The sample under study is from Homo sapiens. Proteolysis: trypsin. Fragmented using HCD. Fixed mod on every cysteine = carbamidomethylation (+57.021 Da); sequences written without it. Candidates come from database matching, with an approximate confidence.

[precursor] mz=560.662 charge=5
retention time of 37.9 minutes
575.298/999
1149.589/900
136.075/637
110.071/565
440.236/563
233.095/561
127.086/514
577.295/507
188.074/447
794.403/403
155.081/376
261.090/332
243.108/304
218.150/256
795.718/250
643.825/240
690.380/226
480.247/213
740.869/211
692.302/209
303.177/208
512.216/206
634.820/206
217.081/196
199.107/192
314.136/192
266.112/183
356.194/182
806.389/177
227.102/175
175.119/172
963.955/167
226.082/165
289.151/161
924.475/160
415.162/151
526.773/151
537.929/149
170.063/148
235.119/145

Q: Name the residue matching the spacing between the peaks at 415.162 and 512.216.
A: A residue mass of 97.053, that of proline (P), matches the observed gap of 97.054.

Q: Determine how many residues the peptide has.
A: 25 residues.

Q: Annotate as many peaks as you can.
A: Imm-H = 110.071 | internal GP-CO = 127.086 | Imm-Y = 136.075 | internal GP = 155.081 | y1 = 175.119 | internal PT = 199.107 | internal SE = 217.081 | a2 = 233.095 | internal HP = 235.119 | b2 = 261.090 | y4^2 = 289.151 | y2 = 303.177 | b4 = 415.162 | y3 = 440.236 | b5 = 512.216 | y9^2 = 526.773 | y14^3 = 537.929 | y10^2 = 575.298 | y4 = 577.295 | y11-H2O^2 = 634.820 | y11^2 = 643.825 | y5 = 690.380 | b7-H2O = 692.302 | y13^2 = 740.869 | y21^3 = 795.718 | y14^2 = 806.389 | y7 = 924.475 | y17^2 = 963.955 | y10 = 1149.589

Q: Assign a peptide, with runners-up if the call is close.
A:
  MEGPPPTYSEVMGHHPGASFLHHQR: 99%

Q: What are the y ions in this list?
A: y1, y2, y3, y4, y5, y7, y9, y10, y11, y13, y14, y17 and y21.